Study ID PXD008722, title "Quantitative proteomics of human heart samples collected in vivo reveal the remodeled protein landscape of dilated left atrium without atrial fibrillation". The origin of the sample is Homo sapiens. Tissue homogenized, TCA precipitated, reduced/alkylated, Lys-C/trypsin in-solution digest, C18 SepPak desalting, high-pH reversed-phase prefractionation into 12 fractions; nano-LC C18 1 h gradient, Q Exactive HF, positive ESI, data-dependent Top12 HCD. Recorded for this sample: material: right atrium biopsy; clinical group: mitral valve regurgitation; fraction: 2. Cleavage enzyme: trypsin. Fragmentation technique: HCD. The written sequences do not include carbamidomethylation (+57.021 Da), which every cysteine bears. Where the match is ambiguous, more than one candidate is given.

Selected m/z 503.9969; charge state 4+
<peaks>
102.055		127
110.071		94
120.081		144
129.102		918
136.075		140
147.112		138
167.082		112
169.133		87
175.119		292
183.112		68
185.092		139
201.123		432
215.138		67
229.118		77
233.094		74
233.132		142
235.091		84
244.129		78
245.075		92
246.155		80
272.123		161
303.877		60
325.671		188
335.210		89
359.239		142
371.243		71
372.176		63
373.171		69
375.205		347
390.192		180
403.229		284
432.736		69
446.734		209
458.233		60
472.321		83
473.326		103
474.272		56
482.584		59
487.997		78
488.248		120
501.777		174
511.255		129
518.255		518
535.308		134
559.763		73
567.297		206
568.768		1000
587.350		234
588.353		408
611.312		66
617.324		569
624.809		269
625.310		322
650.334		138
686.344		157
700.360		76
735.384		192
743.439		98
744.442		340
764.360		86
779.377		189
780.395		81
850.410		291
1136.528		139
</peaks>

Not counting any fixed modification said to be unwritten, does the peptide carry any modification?
Yes - deamidation on N5 and oxidation on M11.

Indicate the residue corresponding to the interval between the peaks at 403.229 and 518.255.
The spacing comes out at 115.026. That corresponds to aspartate (D), residue mass 115.027.

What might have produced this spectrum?
1. HRLQN(+0.98)EIEDLM(+15.99)VDVER 95%
2. HRLQ(+0.98)NEIEDLM(+15.99)VDVER 5%
Same sequence; the site is what is uncertain.

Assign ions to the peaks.
* 175.119 = y1
* 403.229 = y3
* 518.255 = y4
* 617.324 = y5
* 764.360 = y6
* 535.308 = b4
* 650.334 = b5
* 325.671 = b5(2+)
* 779.377 = b6
* 390.192 = b6(2+)
* 446.734 = b7(2+)
* 511.255 = b8(2+)
* 1136.528 = b9
* 568.768 = b9(2+)
* 625.310 = b10(2+)
* 700.360 = y6-CH4SO
* 559.763 = b9-H2O(2+)
* 487.997 = precursor-CH4SO(4+)
* 372.176 = internal EIE
* 102.055 = imm(E)
* 110.071 = imm(H)
* 488.248 = precursor-CH4SO(4+) M+1

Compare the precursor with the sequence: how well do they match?
The expected m/z is 503.9981, making the error -2.4 ppm.

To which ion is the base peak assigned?
m/z: 568.768 | Ion: b9(2+) | Description: the first 9 residues (HRLQNEIED), charge 2+